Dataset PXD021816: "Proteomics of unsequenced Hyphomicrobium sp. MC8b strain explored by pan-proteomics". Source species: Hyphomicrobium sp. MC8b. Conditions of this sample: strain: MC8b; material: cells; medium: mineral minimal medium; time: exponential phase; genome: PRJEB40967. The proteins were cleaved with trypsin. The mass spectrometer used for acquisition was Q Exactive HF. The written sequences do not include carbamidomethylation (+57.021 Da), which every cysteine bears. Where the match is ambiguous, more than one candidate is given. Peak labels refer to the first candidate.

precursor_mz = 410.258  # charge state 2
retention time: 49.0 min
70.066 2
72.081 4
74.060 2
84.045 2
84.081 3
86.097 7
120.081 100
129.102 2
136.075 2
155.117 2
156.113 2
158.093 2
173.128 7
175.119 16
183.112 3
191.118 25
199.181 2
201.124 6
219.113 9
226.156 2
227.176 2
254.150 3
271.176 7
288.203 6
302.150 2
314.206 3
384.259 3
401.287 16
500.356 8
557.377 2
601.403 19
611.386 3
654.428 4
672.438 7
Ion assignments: 175.119 [y1 +R] | 288.203 [y2 +L] | 401.287 [y3 +I] | 500.356 [y4 +V] | 601.403 [y5 +T] | 672.438 [y6 +A] | 219.113 [b2 +FA] | 158.093 [y1-NH3] | 271.176 [y2-NH3] | 384.259 [y3-NH3] | 654.428 [y6-H2O] | 302.150 [b3-H2O] | 191.118 [a2] | 173.128 [internal-TV-CO] | 183.112 [internal-TV-H2O] | 199.181 [internal-IL-CO] | 201.124 [internal-TV] | 227.176 [internal-IL] | 314.206 [internal-TVI] | 72.081 [imm. V] | 74.060 [imm. T] | 86.097 [imm. L/I] | 120.081 [imm. F]
Candidate: FATVILR
Est. probability: 0.99
Modifications: none
Chemical formula: C39H66N10O9
Intensity explained: 92%
Cleavages seen: 6 of 6
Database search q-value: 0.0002
From protein: Parvulin-like PPIase (SAMN04488557_3909, A0A1I7NWB2)
Protein positions: 343-349
Order taken from the database: none